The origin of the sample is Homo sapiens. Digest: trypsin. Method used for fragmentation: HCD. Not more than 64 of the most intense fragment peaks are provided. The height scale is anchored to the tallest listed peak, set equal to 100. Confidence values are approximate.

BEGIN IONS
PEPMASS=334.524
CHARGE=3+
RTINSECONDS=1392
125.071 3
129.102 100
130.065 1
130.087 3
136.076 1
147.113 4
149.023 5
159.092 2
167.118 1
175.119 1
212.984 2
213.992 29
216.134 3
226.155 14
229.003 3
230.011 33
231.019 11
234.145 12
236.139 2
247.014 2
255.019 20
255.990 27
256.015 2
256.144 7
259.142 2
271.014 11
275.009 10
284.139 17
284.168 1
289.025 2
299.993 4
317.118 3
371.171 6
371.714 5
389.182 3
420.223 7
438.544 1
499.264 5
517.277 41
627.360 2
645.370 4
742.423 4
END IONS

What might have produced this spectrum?
#1 MKPKPWSK [0.99]

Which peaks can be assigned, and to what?
y1 = 147.113, y2 = 234.145, y3 = 420.223, y4 = 517.277, y4++ = 259.142, y5 = 645.370, y6 = 742.423, y6++ = 371.714, y1-H2O = 129.102, y1-NH3 = 130.087, y2-H2O = 216.134, y4-H2O = 499.264, y5-H2O = 627.360, PWS internal = 371.171, Imm-W = 159.092